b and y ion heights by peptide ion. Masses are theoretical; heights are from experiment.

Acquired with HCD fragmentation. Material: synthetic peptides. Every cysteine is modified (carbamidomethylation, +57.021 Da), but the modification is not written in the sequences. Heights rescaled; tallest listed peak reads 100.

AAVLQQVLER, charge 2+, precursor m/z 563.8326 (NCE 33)
[1055.621,1] (y_9)
[984.584,16] (y_8)
[885.515,83] (y_7)
[823.504,1] (b_8)
[772.431,100] (y_6)
[710.420,2] (b_7)
[644.373,62] (y_5)
[611.351,2] (b_6)
[528.314,1] (y_9(2+))
[516.314,24] (y_4)
[492.795,3] (y_8(2+))
[483.293,2] (b_5)
[443.261,10] (y_7(2+))
[417.246,22] (y_3)
[386.719,6] (y_6(2+))
[355.234,10] (b_4)
[304.162,14] (y_2)
[242.150,79] (b_3)
[175.119,14] (y_1)
[143.081,21] (b_2)

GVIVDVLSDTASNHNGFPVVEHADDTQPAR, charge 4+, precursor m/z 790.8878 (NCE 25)
[1045.986,5] (y_19(2+))
[1010.465,4] (y_9)
[1002.470,10] (y_18(2+))
[972.465,4] (b_28(3+))
[964.457,71] (y_27(3+))
[945.448,6] (y_17(2+))
[931.434,100] (y_26(3+))
[893.092,30] (y_25(3+))
[876.919,4] (y_16(2+))
[873.406,5] (y_8)
[860.069,86] (y_24(3+))
[825.403,5] (b_24(3+))
[822.374,53] (y_23(3+))
[819.897,4] (y_15(2+))
[802.369,5] (y_7)
[793.363,18] (y_22(3+))
[763.382,6] (b_22(3+))
[755.021,6] (y_21(3+))
[717.852,11] (y_13(2+))
[697.659,4] (y_19(3+))
[696.429,10] (b_7)
[687.342,4] (y_6)
[583.345,14] (b_6)
[572.315,6] (y_5)
[570.257,6] (y_10(2+))
[505.736,5] (y_9(2+))
[484.277,21] (b_5)
[369.250,18] (b_4)
[343.209,3] (y_3)
[270.181,45] (b_3)
[175.119,4] (y_1)
[157.097,4] (b_2)

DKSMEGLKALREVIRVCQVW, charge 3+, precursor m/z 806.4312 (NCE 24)
[1107.098,24] (b_19(2+))
[1087.582,100] (y_18(2+))
[1044.066,36] (y_17(2+))
[978.546,27] (y_16(2+))
[914.025,35] (y_15(2+))
[828.972,15] (y_13(2+))
[764.924,11] (y_12(2+))
[729.406,7] (y_11(2+))
[729.393,7] (b_13(2+))
[591.244,7] (b_5)
[462.202,5] (b_4)
[331.161,9] (b_3)
[244.129,23] (b_2)
[205.097,36] (y_1)

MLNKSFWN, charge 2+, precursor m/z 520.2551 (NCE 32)
[908.462,33] (y_7)
[795.378,83] (y_6)
[721.370,14] (b_6)
[681.336,24] (y_5)
[574.302,10] (b_5)
[553.241,3] (y_4)
[487.270,4] (b_4)
[466.208,4] (y_3)
[359.175,12] (b_3)
[319.140,30] (y_2)
[245.132,36] (b_2)
[133.061,100] (y_1)

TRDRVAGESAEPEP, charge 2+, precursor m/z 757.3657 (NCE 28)
[1256.575,5] (y_12)
[1172.565,12] (b_11)
[1141.548,11] (y_11)
[699.834,100] (b_13(2+))
[635.313,8] (b_12(2+))
[586.786,81] (b_11(2+))
[443.230,6] (b_8(2+))
[373.183,14] (b_3)
[342.166,28] (y_3)
[116.071,4] (y_1)

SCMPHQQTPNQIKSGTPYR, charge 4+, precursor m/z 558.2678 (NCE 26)
[809.421,10] (y_14(2+))
[808.431,7] (y_7)
[715.011,27] (y_18(3+))
[681.362,15] (y_12(2+))
[680.336,14] (y_6)
[661.667,100] (y_17(3+))
[630.838,28] (y_11(2+))
[617.987,95] (y_16(3+))
[593.304,2] (y_5)
[585.636,59] (y_15(3+))
[485.697,3] (b_8(2+))
[435.235,2] (y_3)
[404.719,2] (y_7(2+))
[379.110,2] (b_3)
[371.144,2] (b_6(2+))
[297.156,2] (y_5(2+))
[248.070,42] (b_2)
[175.119,3] (y_1)

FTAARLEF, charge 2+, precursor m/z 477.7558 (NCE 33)
[807.436,49] (y_7)
[789.425,7] (b_7)
[706.388,100] (y_6)
[660.383,8] (b_6)
[635.351,23] (y_5)
[564.314,5] (y_4)
[547.299,8] (b_5)
[408.213,1] (y_3)
[391.198,1] (b_4)
[320.160,1] (b_3)
[295.129,1] (y_2)
[274.153,1] (b_5(2+))
[249.123,9] (b_2)
[166.086,11] (y_1)